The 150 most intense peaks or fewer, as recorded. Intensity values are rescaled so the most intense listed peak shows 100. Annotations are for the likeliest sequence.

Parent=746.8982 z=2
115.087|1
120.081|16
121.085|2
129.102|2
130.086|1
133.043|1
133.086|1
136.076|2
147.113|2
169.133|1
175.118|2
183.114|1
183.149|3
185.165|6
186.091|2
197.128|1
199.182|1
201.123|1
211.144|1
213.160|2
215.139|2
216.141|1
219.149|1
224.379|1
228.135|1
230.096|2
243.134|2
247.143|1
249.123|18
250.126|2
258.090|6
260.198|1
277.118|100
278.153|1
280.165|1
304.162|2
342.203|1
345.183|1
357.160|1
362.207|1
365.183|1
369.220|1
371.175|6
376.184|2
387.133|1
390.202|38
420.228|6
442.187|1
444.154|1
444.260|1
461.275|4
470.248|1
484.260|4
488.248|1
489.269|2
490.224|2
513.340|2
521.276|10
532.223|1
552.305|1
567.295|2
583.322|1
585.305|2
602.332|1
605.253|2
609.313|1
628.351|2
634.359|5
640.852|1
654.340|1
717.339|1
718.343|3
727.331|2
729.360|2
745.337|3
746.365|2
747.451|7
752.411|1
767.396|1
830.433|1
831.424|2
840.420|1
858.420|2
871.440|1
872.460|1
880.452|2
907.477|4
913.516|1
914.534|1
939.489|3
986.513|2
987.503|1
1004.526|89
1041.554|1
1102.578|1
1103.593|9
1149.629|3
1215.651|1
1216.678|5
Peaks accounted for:
m/z 147.113: y1 +K
m/z 260.198: y2 +L
m/z 420.228: y3 +C[+57.0215]
m/z 521.276: y4 +T
m/z 634.359: y5 +L
m/z 907.477: y7 +C[+57.0215]L
m/z 1004.526: y8 +P
m/z 1103.593: y9 +V
m/z 552.305: y9²⁺
m/z 1216.678: y10 +I
m/z 277.118: b2 +FE
m/z 390.202: b3 +I
m/z 489.269: b4 +V
m/z 129.102: y1-H2O
m/z 130.086: y1-NH3
m/z 986.513: y8-H2O
m/z 987.503: y8-NH3
m/z 249.123: a2
m/z 362.207: a3
m/z 461.275: a4
m/z 169.133: internal VP-CO
m/z 185.165: internal IV-CO
m/z 197.128: internal VP
m/z 213.160: internal IV
m/z 215.139: internal LT
m/z 230.096: internal PC[+57.0215]-CO
m/z 243.134: internal EI
m/z 258.090: internal PC[+57.0215]
m/z 342.203: internal EIV
m/z 357.160: internal VPC[+57.0215]
m/z 371.175: internal PC[+57.0215]L
m/z 484.260: internal PC[+57.0215]LL
m/z 585.305: internal PC[+57.0215]LLT
m/z 745.337: internal PC[+57.0215]LLTC[+57.0215]
m/z 120.081: imm(F)
m/z 133.043: imm(C(cam))
m/z 121.085: imm(F)+i
m/z 216.141: internal LT+i
m/z 250.126: a2+i
Proposed sequence: FEIVPC[+57.0215]LLTC[+57.0215]LK (99%)
Mods: carbamidomethylation on C6 and carbamidomethylation on C10
Chemical formula: C68H113N15O18S2
Calculated monoisotopic mass: 1491.7829 Da
Precursor error: -0.7 ppm
Matched intensity: 83%
Backbone bonds with an ion: 9 of 11
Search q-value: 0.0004
Observed mass: 1491.782 Da

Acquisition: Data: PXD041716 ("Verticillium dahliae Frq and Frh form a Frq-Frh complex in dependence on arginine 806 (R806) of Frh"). Species: Verticillium dahliae JR2. Sample conditions: strain: JR2; material: mycelium; medium: simulated xylem medium; time: 2 days; extract: GFP pull-down eluate. Peptides were generated by digestion with trypsin. The data come from Q Exactive HF. Where isotope peaks gave a fragment's charge, it was converted to its singly charged m/z.